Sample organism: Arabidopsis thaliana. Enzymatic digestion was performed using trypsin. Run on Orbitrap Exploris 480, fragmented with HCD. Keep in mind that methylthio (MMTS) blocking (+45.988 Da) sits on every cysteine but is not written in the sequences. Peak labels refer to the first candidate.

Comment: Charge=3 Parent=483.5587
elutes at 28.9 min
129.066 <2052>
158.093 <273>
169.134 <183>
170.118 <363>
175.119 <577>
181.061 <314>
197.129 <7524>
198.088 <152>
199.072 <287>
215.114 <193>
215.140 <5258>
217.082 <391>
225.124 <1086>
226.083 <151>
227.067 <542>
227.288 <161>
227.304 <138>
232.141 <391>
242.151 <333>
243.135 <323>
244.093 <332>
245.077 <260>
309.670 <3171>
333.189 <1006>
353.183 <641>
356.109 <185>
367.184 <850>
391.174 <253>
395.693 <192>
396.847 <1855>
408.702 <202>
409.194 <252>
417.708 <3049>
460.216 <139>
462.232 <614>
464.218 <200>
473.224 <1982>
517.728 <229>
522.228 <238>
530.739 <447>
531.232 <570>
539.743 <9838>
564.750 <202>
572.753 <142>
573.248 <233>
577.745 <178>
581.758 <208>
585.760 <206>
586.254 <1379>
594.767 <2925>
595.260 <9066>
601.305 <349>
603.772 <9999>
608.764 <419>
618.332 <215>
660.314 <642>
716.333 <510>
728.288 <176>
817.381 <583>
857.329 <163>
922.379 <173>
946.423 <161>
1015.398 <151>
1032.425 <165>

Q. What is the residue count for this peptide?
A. Its length is 12 residues.

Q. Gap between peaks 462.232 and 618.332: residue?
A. A residue mass of 156.101, that of arginine (R), matches the observed gap of 156.100.

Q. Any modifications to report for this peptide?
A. Negative.

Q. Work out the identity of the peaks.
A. 158.093: y1-NH3 | 175.119: y1 | 199.072: TD-H2O internal | 215.114: y2-NH3 | 215.140: a2 | 217.082: TD internal | 225.124: b2-H2O | 227.067: DE-H2O internal | 232.141: y2 | 242.151: IQ internal | 243.135: b2 | 244.093: QD internal | 245.077: DE internal | 309.670: y5(2+) | 333.189: y3 | 353.183: b3-H2O | 367.184: y6(2+) | 408.702: y7-H2O(2+) | 409.194: y7-NH3(2+) | 417.708: y7(2+) | 462.232: y4 | 473.224: y8-H2O(2+) | 530.739: y9-H2O(2+) | 531.232: y9-NH3(2+) | 539.743: y9(2+) | 594.767: y10-H2O(2+) | 595.260: y10-NH3(2+) | 601.305: y5-NH3 | 603.772: y10(2+) | 618.332: y5 | 660.314: y11(2+) | 716.333: y6-NH3 | 817.381: y7-NH3 | 946.423: y8-NH3

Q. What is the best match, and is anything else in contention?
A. EIQDETDRETGR - very strong

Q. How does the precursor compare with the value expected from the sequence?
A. The deviation from the calculated m/z of 483.5586 is +0.2 ppm.